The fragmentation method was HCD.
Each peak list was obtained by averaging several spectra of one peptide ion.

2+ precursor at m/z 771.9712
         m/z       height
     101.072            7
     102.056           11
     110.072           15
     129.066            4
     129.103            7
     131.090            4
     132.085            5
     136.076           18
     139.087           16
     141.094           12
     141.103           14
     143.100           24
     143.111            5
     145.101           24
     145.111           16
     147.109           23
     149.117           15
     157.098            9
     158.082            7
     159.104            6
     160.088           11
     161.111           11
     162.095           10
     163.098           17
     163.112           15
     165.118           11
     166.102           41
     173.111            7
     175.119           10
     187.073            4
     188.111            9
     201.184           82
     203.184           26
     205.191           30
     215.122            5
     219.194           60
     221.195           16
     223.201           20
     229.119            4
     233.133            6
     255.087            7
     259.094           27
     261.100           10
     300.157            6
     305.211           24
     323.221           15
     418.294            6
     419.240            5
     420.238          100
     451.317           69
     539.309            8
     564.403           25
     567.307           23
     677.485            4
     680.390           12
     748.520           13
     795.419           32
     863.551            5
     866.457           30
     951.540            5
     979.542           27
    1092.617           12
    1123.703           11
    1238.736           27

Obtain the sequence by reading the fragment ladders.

Given a precursor m/z of 771.9712 and a charge of 2+, the neutral mass equals 1541.928 Da.

y ladder as read from the C-terminus, with water plus a proton (19.018) as the base:
y1 451.317: +432.299 = K(+304.21)
y2 564.403: +113.086 = L/I
y3 677.485: +113.082 = L/I
y4 748.520: +71.035 = A
y5 863.551: +115.031 = D
y7 1123.703: +260.152 = a gap that fits F + L/I (order open)
Delta (MH+ - last y): 419.23 = tentatively D, after taking off the terminal +304.21

The b series is read from the N-terminus and starts from a proton (1.007):
b1 420.238: +419.231 = tentatively D, after taking off the terminal +304.21
b2 567.307: +147.069 = F
b3 680.390: +113.083 = L/I
b4 795.419: +115.029 = D
b5 866.457: +71.038 = A
b6 979.542: +113.085 = L/I
b7 1092.617: +113.075 = L/I
Mass difference, last b ion to MH+ minus H2O: 432.31 = K(+304.21)

The steps fix (419.231 Da)FLDALLK(itraq8), where a mass stands for residues that they leave open. L stands for leucine or isoleucine, which have the same mass.

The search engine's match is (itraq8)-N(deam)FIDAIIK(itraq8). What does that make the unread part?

419.231 = (itraq8)-N(deam) (calculated 419.232)
Peptide mass: 1541.928 Da (calculated).

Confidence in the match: confident, 99%
Assigned peaks: int IDA 300.16; tag ion 305.21; b1 420.24; y1 451.32; a2 539.31; y2 564.40; b2 567.31; y3 677.49; b3 680.39; y4 748.52; b4 795.42; y5 863.55; b5 866.46; a6 951.54; b6 979.54; b7 1092.62; y7 1123.70